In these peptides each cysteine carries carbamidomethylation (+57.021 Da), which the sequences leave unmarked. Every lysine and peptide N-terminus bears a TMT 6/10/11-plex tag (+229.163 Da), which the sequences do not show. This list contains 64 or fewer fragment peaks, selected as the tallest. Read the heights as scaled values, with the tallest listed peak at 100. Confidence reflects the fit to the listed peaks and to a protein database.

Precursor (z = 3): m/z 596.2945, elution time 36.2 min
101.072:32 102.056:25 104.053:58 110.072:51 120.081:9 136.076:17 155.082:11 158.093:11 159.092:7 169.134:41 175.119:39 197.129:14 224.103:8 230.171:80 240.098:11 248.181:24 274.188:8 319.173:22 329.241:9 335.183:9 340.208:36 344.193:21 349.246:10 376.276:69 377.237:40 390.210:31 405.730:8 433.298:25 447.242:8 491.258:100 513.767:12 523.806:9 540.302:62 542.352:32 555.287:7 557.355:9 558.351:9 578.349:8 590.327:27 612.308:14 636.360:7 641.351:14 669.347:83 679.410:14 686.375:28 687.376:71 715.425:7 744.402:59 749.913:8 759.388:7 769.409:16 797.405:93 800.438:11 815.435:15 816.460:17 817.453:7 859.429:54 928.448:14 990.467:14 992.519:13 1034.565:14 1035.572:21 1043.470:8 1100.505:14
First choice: FYEQMN[Deamidated]GPVTAGSR
Est. probability: 99%
Mass error: +3.2 ppm; Intensity explained: 67%; Backbone bonds with an ion: 12 of 13; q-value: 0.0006; Observed mass: 1785.862 Da
Fragment assignments: Q immonium 101.072 | E immonium 102.056 | M immonium 104.053 | F immonium 120.081 | Y immonium 136.076 | int(GP) 155.082 | y1-NH3 158.093 | int(PV-CO) 169.134 | y1 175.119 | int(PV) 197.129 | whole tag 230.171 | y3 319.173 | y7++ 344.193 | a1 349.246 | b1 377.237 | y4 390.210 | y5 491.258 | b2 540.302 | y6 590.327 | a3 641.351 | b3 669.347 | y7 687.376 | y8 744.402 | a4 769.409 | b4 797.405 | y9 859.429 | b5 928.448 | y10 990.467 | b6 1043.470 | b7 1100.505

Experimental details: Sample origin: Rattus norvegicus. Experimental condition: material: adenohypophysis; multiplexed conditions: negative control and GnRH (gonadorelin) treated. Enzymatic digestion was performed using trypsin. The fragmentation method was HCD, and the measurements were made on Q Exactive HF.